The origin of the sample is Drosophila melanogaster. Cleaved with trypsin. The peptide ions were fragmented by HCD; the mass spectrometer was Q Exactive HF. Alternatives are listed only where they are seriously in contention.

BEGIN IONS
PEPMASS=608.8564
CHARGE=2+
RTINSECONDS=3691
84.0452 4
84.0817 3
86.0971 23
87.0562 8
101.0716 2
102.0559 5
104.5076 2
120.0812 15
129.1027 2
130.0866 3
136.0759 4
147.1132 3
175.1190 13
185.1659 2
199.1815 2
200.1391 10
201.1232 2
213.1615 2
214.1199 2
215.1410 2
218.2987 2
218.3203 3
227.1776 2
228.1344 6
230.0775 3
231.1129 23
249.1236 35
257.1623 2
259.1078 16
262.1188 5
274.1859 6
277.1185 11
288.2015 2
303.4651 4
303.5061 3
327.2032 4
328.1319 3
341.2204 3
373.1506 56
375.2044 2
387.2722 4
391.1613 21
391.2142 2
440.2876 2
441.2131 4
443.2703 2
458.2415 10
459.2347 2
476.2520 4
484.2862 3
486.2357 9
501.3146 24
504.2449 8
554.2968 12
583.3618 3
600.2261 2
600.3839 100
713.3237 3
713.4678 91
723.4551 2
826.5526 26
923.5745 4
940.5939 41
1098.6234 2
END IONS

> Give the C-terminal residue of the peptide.
R = arginine.

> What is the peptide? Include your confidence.
EFNLIVNLVR
Certainty: confident
Alternative assignments: none

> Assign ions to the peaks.
600.3839 -> y5, 713.4678 -> y6, 373.1506 -> b3-H2O, 940.5939 -> y8, 249.1236 -> a2, 826.5526 -> y7, 501.3146 -> y4, 86.0971 -> L/I immonium, 391.1613 -> b3, 259.1078 -> b2-H2O, 120.0812 -> F immonium, 175.1190 -> y1, 277.1185 -> b2, 200.1391 -> int NL-CO, 486.2357 -> b4-H2O, 87.0562 -> N immonium, 504.2449 -> b4, 274.1859 -> y2, 228.1344 -> int NL, 262.1188 -> int FN, 102.0559 -> a1, 327.2032 -> int IVN, 84.0452 -> E-H2O immonium, 476.2520 -> a4, 387.2722 -> y3, 923.5745 -> y8-NH3, 583.3618 -> y5-NH3, 484.2862 -> y4-NH3, 341.2204 -> int NLI, 375.2044 -> int FNL, 185.1659 -> int IV-CO, 257.1623 -> y2-NH3, 213.1615 -> int IV, 214.1199 -> int VN, 199.1815 -> int LI-CO, 227.1776 -> int LI, 440.2876 -> int NLIV

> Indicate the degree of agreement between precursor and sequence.
The expected m/z is 608.8561, making the error +0.6 ppm.

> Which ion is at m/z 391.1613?
The peak at m/z 391.1613 is the ion b3, which here means the first 3 residues (EFN), charge 1+.

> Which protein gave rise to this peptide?
Alpha-actinin, sarcomeric (Actn, P18091), residues 596 to 605.